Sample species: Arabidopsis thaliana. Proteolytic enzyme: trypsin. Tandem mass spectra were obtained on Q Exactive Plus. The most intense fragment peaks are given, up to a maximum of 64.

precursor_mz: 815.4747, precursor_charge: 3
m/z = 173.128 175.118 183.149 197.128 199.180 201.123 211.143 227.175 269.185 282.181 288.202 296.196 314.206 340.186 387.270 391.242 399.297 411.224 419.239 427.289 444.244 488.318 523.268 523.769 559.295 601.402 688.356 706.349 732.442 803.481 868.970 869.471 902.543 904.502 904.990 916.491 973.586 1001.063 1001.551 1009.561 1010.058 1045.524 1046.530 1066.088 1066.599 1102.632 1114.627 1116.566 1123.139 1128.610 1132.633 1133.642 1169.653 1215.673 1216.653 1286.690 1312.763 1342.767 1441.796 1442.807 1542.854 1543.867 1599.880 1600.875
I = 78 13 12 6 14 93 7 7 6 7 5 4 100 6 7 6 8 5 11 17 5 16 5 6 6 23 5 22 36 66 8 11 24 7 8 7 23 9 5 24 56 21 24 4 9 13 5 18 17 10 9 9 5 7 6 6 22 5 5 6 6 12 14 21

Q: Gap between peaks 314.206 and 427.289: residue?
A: The spacing comes out at 113.083. That corresponds to leucine or isoleucine (L/I), residue mass 113.084.

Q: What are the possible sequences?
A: {"TVLIPIAHGTEPLEAVAMITVLR": 0.90}

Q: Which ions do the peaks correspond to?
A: a2 = 173.128; y1 = 175.118; internal IP-CO = 183.149; internal LI-CO = 199.180; b2 = 201.123; internal IP = 211.143; internal LI = 227.175; internal PIA = 282.181; y2 = 288.202; b3-H2O = 296.196; b3 = 314.206; internal EPL = 340.186; y3 = 387.270; a4 = 399.297; internal PLEA = 411.224; internal PIAH = 419.239; b4 = 427.289; y4 = 488.318; y5 = 601.402; y6 = 732.442; y7 = 803.481; y16²⁺ = 868.970; y16²⁺ iso1 = 869.471; b9 = 902.543; y9 = 973.586; y19²⁺ = 1009.561; y19²⁺ iso1 = 1010.058; y20²⁺ = 1066.088; y10 = 1102.632; b11-H2O = 1114.627; b11 = 1132.633; b11 iso1 = 1133.642; y12 = 1312.763; b13 = 1342.767; y13 = 1441.796; y13 iso1 = 1442.807; b15 = 1542.854; y15 = 1599.880; y15 iso1 = 1600.875

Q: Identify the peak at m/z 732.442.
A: The peak at m/z 732.442 is y6: the last 6 residues (MITVLR), charge 1+.

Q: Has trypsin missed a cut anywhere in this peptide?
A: It has none.

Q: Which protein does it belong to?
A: Protein DJ-1 homolog A (DJ1A, Q9FPF0), residues 7 to 29.